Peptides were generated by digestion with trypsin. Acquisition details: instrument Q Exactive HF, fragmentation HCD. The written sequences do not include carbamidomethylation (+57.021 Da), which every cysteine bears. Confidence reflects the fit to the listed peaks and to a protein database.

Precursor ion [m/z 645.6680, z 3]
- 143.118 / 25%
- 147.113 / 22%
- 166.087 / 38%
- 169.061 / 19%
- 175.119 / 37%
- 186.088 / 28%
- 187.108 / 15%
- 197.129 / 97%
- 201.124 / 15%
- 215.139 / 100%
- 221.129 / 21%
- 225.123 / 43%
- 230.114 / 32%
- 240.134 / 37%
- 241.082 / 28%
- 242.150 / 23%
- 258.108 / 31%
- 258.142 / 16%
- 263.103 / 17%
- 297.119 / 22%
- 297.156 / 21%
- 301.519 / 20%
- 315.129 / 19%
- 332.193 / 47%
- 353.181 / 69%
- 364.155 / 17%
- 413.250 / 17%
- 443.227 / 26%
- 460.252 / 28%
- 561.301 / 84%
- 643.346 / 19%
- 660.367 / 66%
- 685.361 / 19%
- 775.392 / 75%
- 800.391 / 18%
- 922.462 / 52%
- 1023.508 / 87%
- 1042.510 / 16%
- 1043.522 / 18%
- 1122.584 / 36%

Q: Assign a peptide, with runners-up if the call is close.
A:
1) ELQEGQKVTFDVTQGQK, 99%

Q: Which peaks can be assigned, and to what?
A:
147.113,y1
186.088,int GQ
201.124,int VT
215.139,a2
225.123,b2-H2O
230.114,int TQ
242.150,int LQ
258.108,int QE
258.142,y2-NH3
263.103,int FD
297.119,int QEG-H2O
315.129,int QEG
332.193,y3
353.181,b3-H2O
413.250,int GQKV
443.227,y4-NH3
460.252,y4
561.301,y5
643.346,y6-NH3
660.367,y6
775.392,y7
922.462,y8
1023.508,y9
1122.584,y10

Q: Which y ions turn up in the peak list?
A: y1, y3, y4, y5, y6, y7, y8, y9 and y10.

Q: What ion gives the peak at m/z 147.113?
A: m/z 147.113 is y1: the last residue (K), charge 1+.

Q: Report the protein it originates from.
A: Cold-shock protein (OGH68_08765, A0ABY6I3K5), residues 41 to 57.

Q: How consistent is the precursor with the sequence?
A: The theoretical m/z is 645.6654, which gives an error of +3.9 ppm.